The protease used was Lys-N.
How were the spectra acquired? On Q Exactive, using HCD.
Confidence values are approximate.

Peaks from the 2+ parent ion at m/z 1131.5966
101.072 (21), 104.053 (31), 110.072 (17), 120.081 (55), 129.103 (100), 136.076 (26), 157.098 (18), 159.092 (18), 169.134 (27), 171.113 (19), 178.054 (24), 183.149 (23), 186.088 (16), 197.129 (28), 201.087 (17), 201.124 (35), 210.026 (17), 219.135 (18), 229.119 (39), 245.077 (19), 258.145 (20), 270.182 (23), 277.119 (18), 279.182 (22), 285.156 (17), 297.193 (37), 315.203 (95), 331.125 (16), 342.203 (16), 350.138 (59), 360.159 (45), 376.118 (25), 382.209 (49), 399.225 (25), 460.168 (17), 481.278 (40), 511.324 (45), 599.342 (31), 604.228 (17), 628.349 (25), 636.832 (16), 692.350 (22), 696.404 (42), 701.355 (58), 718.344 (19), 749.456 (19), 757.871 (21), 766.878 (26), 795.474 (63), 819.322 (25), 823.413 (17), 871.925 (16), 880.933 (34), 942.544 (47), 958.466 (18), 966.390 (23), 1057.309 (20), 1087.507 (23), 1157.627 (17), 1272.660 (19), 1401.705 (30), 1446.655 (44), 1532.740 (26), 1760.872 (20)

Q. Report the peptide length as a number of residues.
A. It has 21 residues.

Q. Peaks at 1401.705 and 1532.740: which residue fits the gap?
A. They sit 131.035 apart, and that matches methionine (M) (residue mass 131.040).

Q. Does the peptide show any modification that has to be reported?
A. None to report.

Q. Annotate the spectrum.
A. y2 = 219.135, b3 = 315.203, b5 = 511.324, b7 = 696.404, b8 = 795.474, b9 = 942.544, b11 = 1157.627, b12 = 1272.660, b12++ = 636.832, b13 = 1401.705, b13++ = 701.355, b14 = 1532.740, b14++ = 766.878, b15++ = 823.413, b16 = 1760.872, b16++ = 880.933, y2-H2O = 201.124, y3-H2O = 258.145, y6-H2O = 599.342, b3-H2O = 297.193, b13-H2O++ = 692.350, b14-H2O++ = 757.871, b16-H2O++ = 871.925, internal-VG-CO = 129.103, internal-VG = 157.098, internal-VP-CO = 169.134, internal-IG = 171.113, internal-GQ = 186.088, internal-VP = 197.129, internal-ID = 229.119, internal-DE = 245.077, internal-IGV = 270.182, internal-VGQ = 285.156, internal-SQD = 331.125, internal-IDI = 342.203, internal-MID = 360.159, internal-DEM = 376.118, internal-PVGQ = 382.209, internal-DIIG = 399.225, internal-SQDE = 460.168, internal-PVGQV = 481.278, internal-PVGQVF = 628.349, imm. Q = 101.072, imm. M = 104.053, imm. F = 120.081

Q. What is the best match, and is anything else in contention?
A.
  KSVPVGQVFSQDEMIDIIGVT, high, 99%

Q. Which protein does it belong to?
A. 60S ribosomal protein L3 (A0A1I8ITS3), residues 359 to 379; it is shared, with other genes numbering 1.

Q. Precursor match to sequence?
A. m/z calculated: 1131.5879. Resulting error: +7.6 ppm.